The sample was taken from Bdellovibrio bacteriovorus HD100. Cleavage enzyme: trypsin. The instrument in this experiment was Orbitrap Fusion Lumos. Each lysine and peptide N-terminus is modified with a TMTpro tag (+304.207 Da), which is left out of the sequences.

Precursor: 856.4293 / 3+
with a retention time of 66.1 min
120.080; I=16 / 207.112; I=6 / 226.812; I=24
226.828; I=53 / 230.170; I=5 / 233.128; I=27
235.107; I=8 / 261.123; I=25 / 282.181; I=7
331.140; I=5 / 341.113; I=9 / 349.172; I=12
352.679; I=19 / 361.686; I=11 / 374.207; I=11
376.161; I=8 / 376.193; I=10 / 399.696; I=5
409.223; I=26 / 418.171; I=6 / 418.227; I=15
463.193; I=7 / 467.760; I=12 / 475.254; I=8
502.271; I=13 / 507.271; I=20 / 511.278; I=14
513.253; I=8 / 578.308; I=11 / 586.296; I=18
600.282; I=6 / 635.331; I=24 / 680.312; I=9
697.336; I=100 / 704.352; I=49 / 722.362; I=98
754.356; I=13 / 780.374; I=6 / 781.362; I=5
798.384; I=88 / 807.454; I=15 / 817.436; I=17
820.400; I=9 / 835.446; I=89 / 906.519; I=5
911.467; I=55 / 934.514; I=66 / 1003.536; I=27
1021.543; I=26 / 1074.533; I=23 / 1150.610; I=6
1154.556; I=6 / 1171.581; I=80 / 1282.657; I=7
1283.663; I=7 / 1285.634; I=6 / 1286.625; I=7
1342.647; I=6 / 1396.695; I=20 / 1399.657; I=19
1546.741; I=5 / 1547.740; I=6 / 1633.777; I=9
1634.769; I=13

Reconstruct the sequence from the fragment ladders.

The precursor's neutral mass is 2566.266 Da, given m/z 856.4293 and charge 3+.

y series, C-terminal end first, starting from the mass of water plus a proton (19.018):
y 376.193: +357.175 = a gap, not read here
y 513.253: +137.060 = H
y 600.282: +87.029 = S
y 697.336: +97.054 = P
y 798.384: +101.048 = T
y 911.467: +113.083 = L/I
y 1074.533: +163.066 = Y
y 1171.581: +97.048 = P
y 1285.634: +114.053 = N
y 1342.647: +57.013 = G
y 1399.657: +57.010 = G
y 1546.741: +147.084 = F
y 1633.777: +87.036 = S
From the final y ion to the whole peptide (MH+): 933.50 = a gap, not read here

b series, N-terminal residue first, counted from a proton (1.007):
b2 507.271: +506.264 = a gap, perhaps D + S, after taking off the terminal +304.21
b3 578.308: +71.037 = A
b4 635.331: +57.023 = G
b5 722.362: +87.031 = S
b6 835.446: +113.084 = L/I
b7 934.514: +99.068 = V
b8 1021.543: +87.029 = S
b 1282.657: +261.114 = a gap, perhaps F + N
b 1396.695: +114.038 = N

These steps get as far as <506.264>AGSLVSFGGNPYLTPSH<357.175>, leaving the gaps open. I and L are not distinguished.

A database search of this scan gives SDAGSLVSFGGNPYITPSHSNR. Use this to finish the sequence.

- [+304.2071]-SD: calculated 506.266, observed 506.264
- SNR: calculated 357.176, observed 357.175
Its calculated mass is 2566.274 Da, and the precursor gives 2566.266.

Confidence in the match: 99%
Fragment ions:
| m/z | ion |
|---|---|
| 120.080 | F immonium |
| 207.112 | int SF-28 |
| 233.128 | int PY-28 |
| 235.107 | int SF |
| 261.123 | int PY |
| 349.172 | y6(2+) |
| 374.207 | int PYI |
| 376.161 | int FGGN |
| 376.193 | y3 |
| 399.696 | y7(2+) |
| 475.254 | int PYIT |
| 507.271 | b2 |
| 513.253 | y4 |
| 578.308 | b3 |
| 586.296 | y10(2+) |
| 600.282 | y5 |
| 635.331 | b4 |
| 680.312 | y6-17 |
| 697.336 | y6 |
| 704.352 | b5-18 |
| 722.362 | b5 |
| 780.374 | y7-18 |
| 781.362 | y7-17 |
| 798.384 | y7 |
| 807.454 | a6 |
| 817.436 | b6-18 |
| 835.446 | b6 |
| 906.519 | a7 |
| 911.467 | y8 |
| 934.514 | b7 |
| 1003.536 | b8-18 |
| 1021.543 | b8 |
| 1074.533 | y9 |
| 1150.610 | b9-18 |
| 1154.556 | y10-17 |
| 1171.581 | y10 |
| 1282.657 | b11 |
| 1283.663 | b11 isotope |
| 1285.634 | y11 |
| 1342.647 | y12 |
| 1396.695 | b12 |
| 1399.657 | y13 |
| 1546.741 | y14 |
| 1547.740 | y14 isotope |
| 1633.777 | y15 |
| 1634.769 | y15 isotope |